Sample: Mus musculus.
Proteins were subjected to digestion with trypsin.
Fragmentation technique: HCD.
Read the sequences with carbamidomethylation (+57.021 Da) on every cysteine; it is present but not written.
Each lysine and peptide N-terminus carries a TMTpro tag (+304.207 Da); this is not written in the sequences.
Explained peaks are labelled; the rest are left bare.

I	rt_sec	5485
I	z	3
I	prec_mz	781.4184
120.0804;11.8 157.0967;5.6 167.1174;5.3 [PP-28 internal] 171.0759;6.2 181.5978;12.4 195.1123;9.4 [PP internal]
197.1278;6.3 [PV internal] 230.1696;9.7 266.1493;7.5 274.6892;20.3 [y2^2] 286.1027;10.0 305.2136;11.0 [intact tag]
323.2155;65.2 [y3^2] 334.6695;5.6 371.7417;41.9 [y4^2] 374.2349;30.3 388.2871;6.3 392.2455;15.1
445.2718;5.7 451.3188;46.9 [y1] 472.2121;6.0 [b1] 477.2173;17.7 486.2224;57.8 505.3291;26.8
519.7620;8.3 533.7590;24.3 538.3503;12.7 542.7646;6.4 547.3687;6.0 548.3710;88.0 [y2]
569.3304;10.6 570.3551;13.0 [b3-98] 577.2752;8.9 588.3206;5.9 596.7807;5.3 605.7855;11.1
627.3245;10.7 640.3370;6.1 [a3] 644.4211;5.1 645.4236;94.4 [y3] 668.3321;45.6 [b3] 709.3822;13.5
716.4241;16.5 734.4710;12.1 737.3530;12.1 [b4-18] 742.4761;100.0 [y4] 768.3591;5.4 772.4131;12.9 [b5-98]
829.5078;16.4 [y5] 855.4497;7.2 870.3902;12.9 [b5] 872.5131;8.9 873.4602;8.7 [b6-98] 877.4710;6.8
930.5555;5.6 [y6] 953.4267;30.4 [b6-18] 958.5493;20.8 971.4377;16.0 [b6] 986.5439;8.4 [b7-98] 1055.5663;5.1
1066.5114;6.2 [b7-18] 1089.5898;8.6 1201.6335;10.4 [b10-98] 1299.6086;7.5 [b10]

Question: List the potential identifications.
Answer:
1) S[Phospho]PVSDTLSGALTSPPPK 99%

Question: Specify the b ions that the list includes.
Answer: b1, b3, b5, b6 and b10.

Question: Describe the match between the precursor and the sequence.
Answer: Computed m/z 781.4215, giving -4.0 ppm error.